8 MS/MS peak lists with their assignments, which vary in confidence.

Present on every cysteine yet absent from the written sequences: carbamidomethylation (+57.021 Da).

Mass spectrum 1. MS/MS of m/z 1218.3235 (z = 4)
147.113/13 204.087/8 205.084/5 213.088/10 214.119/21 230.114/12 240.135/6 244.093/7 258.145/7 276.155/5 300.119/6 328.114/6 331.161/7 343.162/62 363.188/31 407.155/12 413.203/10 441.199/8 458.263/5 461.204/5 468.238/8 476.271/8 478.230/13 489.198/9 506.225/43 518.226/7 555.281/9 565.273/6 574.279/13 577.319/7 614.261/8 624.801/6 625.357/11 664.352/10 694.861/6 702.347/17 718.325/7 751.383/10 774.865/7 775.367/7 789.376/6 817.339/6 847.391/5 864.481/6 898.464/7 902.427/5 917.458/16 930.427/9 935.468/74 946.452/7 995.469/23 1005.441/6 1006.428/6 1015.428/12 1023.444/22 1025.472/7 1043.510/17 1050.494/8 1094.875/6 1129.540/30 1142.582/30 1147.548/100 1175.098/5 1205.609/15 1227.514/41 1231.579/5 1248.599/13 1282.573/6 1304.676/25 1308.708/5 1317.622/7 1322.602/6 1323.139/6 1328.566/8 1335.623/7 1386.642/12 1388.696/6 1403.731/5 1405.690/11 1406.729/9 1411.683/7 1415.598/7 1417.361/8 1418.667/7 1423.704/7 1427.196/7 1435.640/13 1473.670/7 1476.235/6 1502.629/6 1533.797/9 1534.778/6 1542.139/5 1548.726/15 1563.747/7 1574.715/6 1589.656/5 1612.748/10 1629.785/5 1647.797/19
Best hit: VNEYPVSSM[Oxidation]PSDLIVPDDLPKEEAPIVTQTSSS[Phospho]TPDPSSSTLSEK
Posterior probability: 30%
Also possible: VNEYPVSSM[Oxidation]PSDLIVPDDLPKEEAPIVTQTS[Phospho]SSTPDPSSSTLSEK - 20%; VNEYPVSSM[Oxidation]PSDLIVPDDLPKEEAPIVTQTSS[Phospho]STPDPSSSTLSEK - 20%; VNEYPVSSM[Oxidation]PSDLIVPDDLPKEEAPIVTQT[Phospho]SSSTPDPSSSTLSEK - 10%
The site of the modification is ambiguous.
What each peak is (best match): y1 147.113, y2 276.155, y3 363.188, y4 476.271, y5 577.319, y6 664.352, y7 751.383, y9 935.468, y9(2+) 468.238, y10 1050.494, y11 1147.548, y11(2+) 574.279, y12 1248.599, y12(2+) 624.801, y13 1415.598, y14 1502.629, y15 1589.656, b2 214.119, b3 343.162, b4 506.225, b6 702.347, b7 789.376, b9 1023.444, b13 1435.640, b14 1548.726, b15 1647.797, b27(2+) 1476.235, y2-H2O 258.145, y4-H2O 458.263, y9-H2O 917.458, y11-H2O 1129.540, y11-H2O(2+) 565.273, y12-NH3 1231.579, y13-H3PO4 1317.622, b4-NH3 489.198, b9-H2O 1005.441, b9-NH3 1006.428, b15-H2O 1629.785, a4 478.230, internal-PD 213.088, internal-TQ 230.114, internal-NE 244.093, internal-PSD 300.119, internal-PDD 328.114, internal-TQT 331.161, internal-NEY 407.155, internal-PSDL 413.203, internal-PDDL 441.199, internal-PVSSM[Oxidation] 518.226, internal-PKEEA 555.281, internal-PSDLIV 625.357

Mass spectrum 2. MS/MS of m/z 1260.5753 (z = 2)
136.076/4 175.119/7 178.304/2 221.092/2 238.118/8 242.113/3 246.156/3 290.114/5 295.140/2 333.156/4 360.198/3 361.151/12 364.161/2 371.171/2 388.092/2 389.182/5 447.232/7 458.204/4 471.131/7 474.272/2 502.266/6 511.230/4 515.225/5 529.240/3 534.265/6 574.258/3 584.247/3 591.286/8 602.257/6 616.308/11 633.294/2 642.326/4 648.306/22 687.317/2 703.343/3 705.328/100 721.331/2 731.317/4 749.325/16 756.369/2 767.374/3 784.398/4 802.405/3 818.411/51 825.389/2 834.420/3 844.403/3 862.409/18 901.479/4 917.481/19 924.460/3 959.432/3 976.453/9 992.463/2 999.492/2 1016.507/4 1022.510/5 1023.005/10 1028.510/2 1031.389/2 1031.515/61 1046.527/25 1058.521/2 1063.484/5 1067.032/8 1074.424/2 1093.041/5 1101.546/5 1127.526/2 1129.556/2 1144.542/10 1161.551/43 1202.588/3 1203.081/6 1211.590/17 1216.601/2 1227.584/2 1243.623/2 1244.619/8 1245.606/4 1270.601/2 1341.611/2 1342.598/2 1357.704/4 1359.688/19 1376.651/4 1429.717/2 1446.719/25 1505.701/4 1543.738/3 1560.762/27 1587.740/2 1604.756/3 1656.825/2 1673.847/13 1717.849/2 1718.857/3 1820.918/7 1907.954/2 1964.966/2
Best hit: YGS[Phospho]APGSFLNSVVDEVIGGGSSNAR
Posterior probability: 99%
Also possible: none in contention
What each peak is: y1 175.119, y2 246.156, y3 360.198, y4 447.232, y5 534.265, y6 591.286, y7 648.306, y8 705.328, y9 818.411, y10 917.481, y11 1046.527, y12 1161.551, y14 1359.688, y15 1446.719, y16 1560.762, y17 1673.847, y18 1820.918, y19 1907.954, y20 1964.966, y21(2+) 1031.515, y22(2+) 1067.032, b2 221.092, b3 388.092, b10 1074.424, y6-NH3 574.258, y8-H2O 687.317, y11-H2O 1028.510, y16-NH3 1543.738, y17-NH3 1656.825, y21-H2O(2+) 1022.510, y21-NH3(2+) 1023.005, y22-NH3(2+) 1058.521, y23-H3PO4(2+) 1101.546, b3-H3PO4 290.114, b4-H3PO4 361.151, b5-H3PO4 458.204, b6-H3PO4 515.225, b7-H3PO4 602.257, b8-H3PO4 749.325, b9-H3PO4 862.409, b10-H3PO4 976.453, b11-H3PO4 1063.484, b14-H3PO4 1376.651, b15-H3PO4 1505.701, b16-H3PO4 1604.756, b17-H3PO4 1717.849, precursor-H3PO4(2+) 1211.590, internal-PGS 242.113, internal-PGSF 389.182, internal-PGSFL 502.266, internal-PGSFLN 616.308, Y immonium 136.076, b17-H3PO4 M+1 1718.857

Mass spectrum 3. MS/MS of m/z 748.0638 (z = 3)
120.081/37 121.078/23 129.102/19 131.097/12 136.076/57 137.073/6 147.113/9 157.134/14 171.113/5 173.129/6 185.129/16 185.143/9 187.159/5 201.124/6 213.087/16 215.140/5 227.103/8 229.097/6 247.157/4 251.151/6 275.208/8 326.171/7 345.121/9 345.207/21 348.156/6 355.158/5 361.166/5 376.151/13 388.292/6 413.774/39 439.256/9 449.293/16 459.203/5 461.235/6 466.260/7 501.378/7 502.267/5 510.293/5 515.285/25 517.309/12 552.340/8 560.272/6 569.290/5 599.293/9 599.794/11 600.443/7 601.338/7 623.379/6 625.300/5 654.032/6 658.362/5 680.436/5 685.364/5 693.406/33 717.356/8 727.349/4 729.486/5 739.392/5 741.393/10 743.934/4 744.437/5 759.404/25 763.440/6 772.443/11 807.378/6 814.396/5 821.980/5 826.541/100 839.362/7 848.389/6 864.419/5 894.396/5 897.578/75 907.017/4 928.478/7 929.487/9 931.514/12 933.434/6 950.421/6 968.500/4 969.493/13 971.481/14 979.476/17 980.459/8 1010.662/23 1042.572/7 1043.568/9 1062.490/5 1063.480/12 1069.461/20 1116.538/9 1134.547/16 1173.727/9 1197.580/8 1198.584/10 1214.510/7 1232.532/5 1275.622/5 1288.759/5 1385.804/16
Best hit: LAFS[Phospho]TVGTPDYIAPEVLLKK
Posterior probability: 65%
Also possible: LAFST[Phospho]VGTPDYIAPEVLLKK - 35%
The site of the modification is ambiguous.
What each peak is (best match): y1 147.113, y2 275.208, y3 388.292, y4 501.378, y5 600.443, y6 729.486, y7 826.541, y7(2+) 413.774, y8 897.578, y8(2+) 449.293, y9 1010.662, y10 1173.727, y11 1288.759, y12 1385.804, y12(2+) 693.406, y13(2+) 743.934, y14(2+) 772.443, y15(2+) 821.980, b2 185.129, b10 1069.461, b11 1232.532, y1-H2O 129.102, y14-H2O(2+) 763.440, y17-H3PO4(2+) 907.017, b5-H3PO4 502.267, b6-H3PO4 601.338, b7-H3PO4 658.362, b8-H3PO4 759.404, b10-H3PO4 971.481, b11-H3PO4 1134.547, b11-H2O 1214.510, a2 157.134, internal-TV-CO 173.129, internal-TV 201.124, internal-PD 213.087, internal-PE 227.103, internal-PEV 326.171, internal-PDY 376.151, internal-PEVL 439.256, internal-PEVLL 552.340, internal-PDYIA 560.272, internal-PEVLLK 680.436, F immonium 120.081, Y immonium 136.076, y13(2+) M+1 744.437

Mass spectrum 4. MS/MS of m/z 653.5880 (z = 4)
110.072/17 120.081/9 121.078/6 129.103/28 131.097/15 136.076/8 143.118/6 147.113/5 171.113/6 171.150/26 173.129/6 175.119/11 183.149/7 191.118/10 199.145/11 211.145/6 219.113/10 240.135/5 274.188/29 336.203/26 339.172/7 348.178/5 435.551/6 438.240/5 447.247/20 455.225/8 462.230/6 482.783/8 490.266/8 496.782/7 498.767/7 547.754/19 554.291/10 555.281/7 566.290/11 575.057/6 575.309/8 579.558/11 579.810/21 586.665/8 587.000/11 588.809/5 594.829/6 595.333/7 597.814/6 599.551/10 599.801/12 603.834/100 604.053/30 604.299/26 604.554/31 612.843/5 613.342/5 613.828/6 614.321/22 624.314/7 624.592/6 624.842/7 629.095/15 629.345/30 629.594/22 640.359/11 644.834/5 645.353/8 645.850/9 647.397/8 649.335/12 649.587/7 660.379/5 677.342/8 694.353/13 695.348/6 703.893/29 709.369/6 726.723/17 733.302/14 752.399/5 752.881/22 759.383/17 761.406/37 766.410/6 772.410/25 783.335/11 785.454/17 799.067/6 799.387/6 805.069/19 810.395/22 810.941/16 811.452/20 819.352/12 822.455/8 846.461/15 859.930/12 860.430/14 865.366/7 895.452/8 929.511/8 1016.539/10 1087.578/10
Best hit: VVHTEQKAVDSLPLPRPSS[Phospho]SEVR
Posterior probability: 55%
Also possible: VVHTEQKAVDSLPLPRPS[Phospho]SSEVR - 35%; VVHTEQKAVDSLPLPRPSSS[Phospho]EVR - 10%
The site of the modification is ambiguous.
What each peak is (best match): y1 175.119, y2 274.188, y4 490.266, y9(2+) 547.754, y10(2+) 604.299, y11(3+) 435.551, y12(2+) 709.369, y13(2+) 752.881, y14(2+) 810.395, y15(2+) 859.930, y16(2+) 895.452, y20(3+) 759.383, y21(3+) 805.069, y21(4+) 604.053, b2 199.145, b3 336.203, b5 566.290, b6 694.353, b7 822.455, b8(2+) 447.247, b9(2+) 496.782, b10(2+) 554.291, b11(2+) 597.814, y9-H3PO4(2+) 498.767, y11-H3PO4(2+) 603.834, y12-H3PO4(2+) 660.379, y13-H3PO4(2+) 703.893, y14-H3PO4(2+) 761.406, y15-H3PO4(2+) 810.941, y16-H3PO4(2+) 846.461, b8-H2O(2+) 438.240, b11-H2O(2+) 588.809, b12-H2O(2+) 645.353, a2 171.150, precursor-H3PO4(4+) 629.095, precursor-NH3(4+) 649.335, internal-AV-CO 143.118, internal-AV 171.113, internal-LP-CO 183.149, internal-LP 211.145, H immonium 110.072, precursor-H3PO4(4+) M+1 629.345, precursor-H3PO4(4+) M+2 629.594, b12-H2O(2+) M+1 645.850, precursor-NH3(4+) M+1 649.587, b6 M+1 695.348, y15-H3PO4(2+) M+1 811.452, y15(2+) M+1 860.430

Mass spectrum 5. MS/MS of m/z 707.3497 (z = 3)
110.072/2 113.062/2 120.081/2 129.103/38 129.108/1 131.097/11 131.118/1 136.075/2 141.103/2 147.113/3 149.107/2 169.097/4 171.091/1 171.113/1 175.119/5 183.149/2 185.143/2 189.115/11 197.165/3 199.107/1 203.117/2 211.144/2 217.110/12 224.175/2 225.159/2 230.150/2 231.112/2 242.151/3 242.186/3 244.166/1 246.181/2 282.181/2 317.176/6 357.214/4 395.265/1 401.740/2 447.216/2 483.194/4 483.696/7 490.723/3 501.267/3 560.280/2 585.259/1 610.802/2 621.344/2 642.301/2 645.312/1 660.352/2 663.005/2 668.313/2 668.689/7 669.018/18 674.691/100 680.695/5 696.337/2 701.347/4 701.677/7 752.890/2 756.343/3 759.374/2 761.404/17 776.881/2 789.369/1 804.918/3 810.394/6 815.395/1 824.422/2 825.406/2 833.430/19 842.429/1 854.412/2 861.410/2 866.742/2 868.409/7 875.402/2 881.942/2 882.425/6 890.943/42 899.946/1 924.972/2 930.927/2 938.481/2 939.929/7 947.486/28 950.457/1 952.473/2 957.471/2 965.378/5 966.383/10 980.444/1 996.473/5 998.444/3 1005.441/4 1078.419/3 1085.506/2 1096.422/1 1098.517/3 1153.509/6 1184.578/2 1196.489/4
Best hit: no reliable match

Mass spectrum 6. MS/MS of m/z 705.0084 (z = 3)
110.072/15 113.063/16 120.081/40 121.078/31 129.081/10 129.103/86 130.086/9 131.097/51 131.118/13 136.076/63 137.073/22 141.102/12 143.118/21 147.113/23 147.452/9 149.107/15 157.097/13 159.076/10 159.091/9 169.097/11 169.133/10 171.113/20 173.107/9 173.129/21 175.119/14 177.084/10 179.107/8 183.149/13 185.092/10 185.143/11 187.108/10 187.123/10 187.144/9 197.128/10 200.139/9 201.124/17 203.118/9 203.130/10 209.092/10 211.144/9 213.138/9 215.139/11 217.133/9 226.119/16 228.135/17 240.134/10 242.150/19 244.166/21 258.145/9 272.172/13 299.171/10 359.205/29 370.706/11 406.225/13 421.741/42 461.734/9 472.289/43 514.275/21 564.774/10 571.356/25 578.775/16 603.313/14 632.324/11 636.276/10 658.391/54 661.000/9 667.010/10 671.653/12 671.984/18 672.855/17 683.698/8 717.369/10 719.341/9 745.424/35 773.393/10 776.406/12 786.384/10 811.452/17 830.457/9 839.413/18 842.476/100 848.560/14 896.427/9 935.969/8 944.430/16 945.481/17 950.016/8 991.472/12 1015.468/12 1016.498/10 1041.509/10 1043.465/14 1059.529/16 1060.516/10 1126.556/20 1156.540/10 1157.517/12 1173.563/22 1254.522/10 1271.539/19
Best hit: LNTRYS[Phospho]LDNNPSSVLSPR
Posterior probability: 75%
Also possible: LNT[Phospho]RYSLDNNPSSVLSPR - 20%
The site of the modification is ambiguous.
What each peak is (best match): y1 175.119, y2 272.172, y3 359.205, y4 472.289, y5 571.356, y6 658.391, y7 745.424, y8 842.476, y8(2+) 421.741, b2 228.135, b8 1043.465, b10 1271.539, b10(2+) 636.276, y17-H2O(2+) 991.472, b6-H3PO4 717.369, b7-H3PO4 830.457, b8-H3PO4 945.481, b9-H3PO4 1059.529, b10-H3PO4 1173.563, b10-NH3 1254.522, a2 200.139, a8 1015.468, Y immonium 136.076, b9-H3PO4 M+1 1060.516

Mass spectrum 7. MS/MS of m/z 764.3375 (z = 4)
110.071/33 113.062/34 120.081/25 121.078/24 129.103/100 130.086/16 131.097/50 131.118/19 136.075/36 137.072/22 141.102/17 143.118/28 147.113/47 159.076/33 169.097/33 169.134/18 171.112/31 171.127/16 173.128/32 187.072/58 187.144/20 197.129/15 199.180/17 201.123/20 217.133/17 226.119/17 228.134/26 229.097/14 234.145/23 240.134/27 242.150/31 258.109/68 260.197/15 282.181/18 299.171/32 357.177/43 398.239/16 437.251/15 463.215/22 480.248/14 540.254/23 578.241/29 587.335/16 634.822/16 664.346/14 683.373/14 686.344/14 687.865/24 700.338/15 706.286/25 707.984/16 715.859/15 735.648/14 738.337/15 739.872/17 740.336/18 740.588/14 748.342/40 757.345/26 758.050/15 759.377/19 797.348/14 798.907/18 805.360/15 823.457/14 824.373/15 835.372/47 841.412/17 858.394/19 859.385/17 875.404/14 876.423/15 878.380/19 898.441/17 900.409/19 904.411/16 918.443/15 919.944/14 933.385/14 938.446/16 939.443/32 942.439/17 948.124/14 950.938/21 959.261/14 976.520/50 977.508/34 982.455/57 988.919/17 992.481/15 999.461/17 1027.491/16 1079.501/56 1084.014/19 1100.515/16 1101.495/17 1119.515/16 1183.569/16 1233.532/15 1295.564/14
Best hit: DAAVVQVAS[Phospho]SEHKSENNEPFSGLDGGDSK
Posterior probability: 40%
Also possible: DAAVVQVASS[Phospho]EHKSENNEPFSGLDGGDSK - 30%; DAAVVQVASSEHKS[Phospho]ENNEPFSGLDGGDSK - 30%
The site of the modification is ambiguous.
What each peak is (best match): y1 147.113, y2 234.145, y5 463.215, y6 578.241, y8 748.342, y9 835.372, y10 982.455, y11 1079.501, y11(2+) 540.254, b2 187.072, b3 258.109, b4 357.177, b7 683.373, y1-H2O 129.103, y1-NH3 130.086, b18-H3PO4(2+) 939.443, a2 159.076, internal-AAV 242.150, internal-QVA 299.171, internal-AVVQ 398.239, H immonium 110.071, F immonium 120.081

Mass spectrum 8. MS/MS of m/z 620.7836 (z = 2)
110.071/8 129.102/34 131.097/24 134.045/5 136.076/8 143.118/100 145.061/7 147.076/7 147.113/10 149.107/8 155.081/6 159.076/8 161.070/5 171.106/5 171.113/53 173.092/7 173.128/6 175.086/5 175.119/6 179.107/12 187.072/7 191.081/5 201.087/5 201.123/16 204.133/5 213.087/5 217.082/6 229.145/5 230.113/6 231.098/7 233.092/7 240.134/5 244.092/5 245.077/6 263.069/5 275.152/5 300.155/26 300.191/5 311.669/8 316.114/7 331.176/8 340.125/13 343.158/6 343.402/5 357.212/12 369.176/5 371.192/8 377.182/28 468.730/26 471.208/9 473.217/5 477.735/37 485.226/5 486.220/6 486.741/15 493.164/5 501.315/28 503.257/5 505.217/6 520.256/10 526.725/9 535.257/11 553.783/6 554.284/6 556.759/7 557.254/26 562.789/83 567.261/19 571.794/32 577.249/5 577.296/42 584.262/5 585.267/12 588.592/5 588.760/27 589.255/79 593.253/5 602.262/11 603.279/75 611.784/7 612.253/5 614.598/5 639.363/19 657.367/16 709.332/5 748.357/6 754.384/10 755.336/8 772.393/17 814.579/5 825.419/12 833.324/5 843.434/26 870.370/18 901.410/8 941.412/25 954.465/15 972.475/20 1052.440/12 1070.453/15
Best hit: GIEADSS[Phospho]PRTK
Posterior probability: 75%
Also possible: GIEADS[Phospho]SPRTK - 20%
The site of the modification is ambiguous.
What each peak is (best match): y1 147.113, y4 501.315, y6 755.336, y7 870.370, y8 941.412, y8(2+) 471.208, y9 1070.453, b2 171.113, b3 300.155, b4 371.192, b5 486.220, y1-H2O 129.102, y6-H3PO4 657.367, y7-H3PO4 772.393, y8-H3PO4 843.434, y9-H3PO4 972.475, y9-H2O 1052.440, y9-H3PO4(2+) 486.741, y9-H2O(2+) 526.725, a2 143.118, precursor-H3PO4(2+) 571.794, precursor-H2O(2+) 611.784, internal-EAD 316.114

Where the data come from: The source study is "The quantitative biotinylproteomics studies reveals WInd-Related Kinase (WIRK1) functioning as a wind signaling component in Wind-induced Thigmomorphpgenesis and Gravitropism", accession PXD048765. The sample was sourced from Arabidopsis thaliana. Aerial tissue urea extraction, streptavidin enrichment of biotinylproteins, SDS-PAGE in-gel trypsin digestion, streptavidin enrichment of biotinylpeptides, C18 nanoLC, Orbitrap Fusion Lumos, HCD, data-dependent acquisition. MS/MS acquired on Orbitrap Fusion Lumos.